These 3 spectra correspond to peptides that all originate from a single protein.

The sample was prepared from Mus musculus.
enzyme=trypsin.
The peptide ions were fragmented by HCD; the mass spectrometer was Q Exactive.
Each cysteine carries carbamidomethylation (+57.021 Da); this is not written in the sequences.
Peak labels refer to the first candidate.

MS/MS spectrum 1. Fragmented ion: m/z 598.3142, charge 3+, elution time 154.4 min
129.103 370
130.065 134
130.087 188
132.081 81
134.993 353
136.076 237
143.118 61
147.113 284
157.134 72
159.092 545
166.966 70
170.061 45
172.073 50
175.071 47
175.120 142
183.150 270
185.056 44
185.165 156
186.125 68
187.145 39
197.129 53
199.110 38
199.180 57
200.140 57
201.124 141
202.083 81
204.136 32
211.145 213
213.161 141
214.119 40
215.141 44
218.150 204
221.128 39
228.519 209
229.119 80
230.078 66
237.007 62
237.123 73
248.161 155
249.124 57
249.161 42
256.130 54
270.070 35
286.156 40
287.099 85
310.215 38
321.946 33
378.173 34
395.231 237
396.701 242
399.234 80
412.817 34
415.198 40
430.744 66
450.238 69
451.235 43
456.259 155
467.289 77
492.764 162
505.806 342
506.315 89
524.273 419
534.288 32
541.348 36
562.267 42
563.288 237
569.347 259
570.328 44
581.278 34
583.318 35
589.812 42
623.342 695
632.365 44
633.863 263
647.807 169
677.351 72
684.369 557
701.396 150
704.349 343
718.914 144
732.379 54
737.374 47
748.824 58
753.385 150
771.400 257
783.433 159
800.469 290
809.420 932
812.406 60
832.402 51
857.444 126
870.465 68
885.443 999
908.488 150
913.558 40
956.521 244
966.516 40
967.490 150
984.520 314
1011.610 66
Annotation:
- y1 +K, 147.113
- y2 +T, 248.161
- y3 +F, 395.231
- y4 +E, 524.273
- y5 +V, 623.342
- y6 +W, 809.420
- y7 +V, 908.488
- b3 +RIE, 399.234
- b4 +G, 456.259
- b5 +L, 569.347
- b6 +D, 684.369
- b7 +S, 771.400
- b8 +N, 885.443
- b9 +V, 984.520
- b9²⁺, 492.764
- y1-H2O, 129.103
- y1-NH3, 130.087
- y6-NH3²⁺, 396.701
- b7-H2O, 753.385
- b9-H2O, 966.516
- b9-NH3, 967.490
- a5, 541.348
- a8, 857.444
- a9, 956.521
- internal NV-CO, 186.125
- internal LD-CO, 201.124
- internal SN, 202.083
- internal NV, 214.119
- internal FT-CO, 221.128
- internal LD, 229.119
- internal FT, 249.124
- internal VW, 286.156
- internal WVE, 415.198
- internal WVEF, 562.267
- Imm-W, 159.092
Candidate: RIEGLDSNVWVEFTK [almost certain, 99%]

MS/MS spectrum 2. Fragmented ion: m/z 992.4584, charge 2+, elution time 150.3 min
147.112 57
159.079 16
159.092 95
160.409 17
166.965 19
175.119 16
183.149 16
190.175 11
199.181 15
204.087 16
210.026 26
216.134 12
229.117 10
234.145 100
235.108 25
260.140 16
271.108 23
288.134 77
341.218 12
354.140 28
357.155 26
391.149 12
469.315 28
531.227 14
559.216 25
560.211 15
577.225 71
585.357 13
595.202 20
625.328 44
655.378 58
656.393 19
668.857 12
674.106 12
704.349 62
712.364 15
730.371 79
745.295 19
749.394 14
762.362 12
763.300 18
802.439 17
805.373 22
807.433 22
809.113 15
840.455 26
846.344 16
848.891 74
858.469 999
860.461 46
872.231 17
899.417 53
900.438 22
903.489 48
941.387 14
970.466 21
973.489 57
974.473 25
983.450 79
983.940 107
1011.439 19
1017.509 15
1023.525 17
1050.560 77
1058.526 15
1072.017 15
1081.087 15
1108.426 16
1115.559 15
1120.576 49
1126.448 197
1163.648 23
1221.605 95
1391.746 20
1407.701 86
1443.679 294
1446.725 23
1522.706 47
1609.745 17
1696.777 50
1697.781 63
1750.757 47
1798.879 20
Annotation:
- y1 +K, 147.112
- y2 +S, 234.145
- y7, 858.469
- y8 +D, 973.489
- y9 +F, 1120.576
- y10 +T, 1221.605
- y11 +W, 1407.701
- y11²⁺, 704.349
- y12 +D, 1522.706
- y13 +S, 1609.745
- y13²⁺, 805.373
- y14 +S, 1696.777
- y14²⁺, 848.891
- y15²⁺ +T, 899.417
- b2 +WT, 288.134
- b5 +SSD, 577.225
- b6 +W, 763.300
- b8 +TF, 1011.439
- b9 +D, 1126.448
- b14, 1750.757
- y2-H2O, 216.134
- y7-H2O, 840.455
- b3-H2O, 357.155
- b5-H2O, 559.216
- b6-H2O, 745.295
- b7-H2O, 846.344
- b9-H2O, 1108.426
- a2, 260.140
- precursor-H2O²⁺, 983.450
- precursor-NH3²⁺, 983.940
- internal PRELE, 625.328
- internal PRELES, 712.364
- Imm-W, 159.092
- y14 isotope, 1697.781
Candidate: WTSSDWTFDPRELESK [almost certain, 99%]

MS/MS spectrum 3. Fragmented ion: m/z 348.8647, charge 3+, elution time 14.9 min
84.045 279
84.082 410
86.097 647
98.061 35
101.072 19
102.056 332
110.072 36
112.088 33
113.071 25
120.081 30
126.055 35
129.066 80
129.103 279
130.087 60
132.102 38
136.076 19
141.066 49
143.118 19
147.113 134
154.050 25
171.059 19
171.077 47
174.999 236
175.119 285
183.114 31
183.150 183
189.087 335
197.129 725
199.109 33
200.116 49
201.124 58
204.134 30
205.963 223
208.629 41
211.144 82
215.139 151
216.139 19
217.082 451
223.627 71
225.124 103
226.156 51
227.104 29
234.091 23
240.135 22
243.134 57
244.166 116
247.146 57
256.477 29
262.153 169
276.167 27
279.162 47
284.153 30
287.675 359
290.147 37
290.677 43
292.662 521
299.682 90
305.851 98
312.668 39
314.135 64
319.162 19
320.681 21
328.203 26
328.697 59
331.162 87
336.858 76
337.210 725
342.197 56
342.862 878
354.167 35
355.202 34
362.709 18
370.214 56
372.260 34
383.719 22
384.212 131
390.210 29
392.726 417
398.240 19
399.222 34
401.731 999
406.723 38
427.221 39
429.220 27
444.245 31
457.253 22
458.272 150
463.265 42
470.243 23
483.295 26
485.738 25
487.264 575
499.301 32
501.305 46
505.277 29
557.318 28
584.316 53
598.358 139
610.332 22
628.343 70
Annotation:
- y1 +R, 175.119
- y2 +D, 290.147
- y3²⁺ +R, 223.627
- y4²⁺ +K, 287.675
- y5²⁺ +V, 337.210
- y6²⁺ +E, 401.731
- y7²⁺ +L, 458.272
- y7³⁺, 305.851
- b2 +EL, 243.134
- y3-NH3, 429.220
- y4-NH3, 557.318
- y4-NH3²⁺, 279.162
- y5-H2O²⁺, 328.203
- y5-NH3²⁺, 328.697
- y6-H2O²⁺, 392.726
- b2-H2O, 225.124
- b3-H2O, 354.167
- b7-NH3²⁺, 427.221
- a1, 102.056
- a2, 215.139
- precursor-H2O³⁺, 342.862
- internal VKRD, 499.301
- Imm-E-H2O, 84.045
- Imm-K-NH3, 84.082
- Imm-L/I, 86.097
- Imm-R-NH3, 112.088
Candidate: ELEVKRDR [almost certain, 99%]

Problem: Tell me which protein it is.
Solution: Kynurenine--oxoglutarate transaminase 3 (Kyat3, Q71RI9).

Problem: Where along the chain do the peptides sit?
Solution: RIEGLDSNVWVEFTK (45-59), WTSSDWTFDPRELESK (189-204), ELEVKRDR (346-353).

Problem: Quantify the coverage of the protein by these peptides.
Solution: Together they cover 39 out of 455 residues (9%).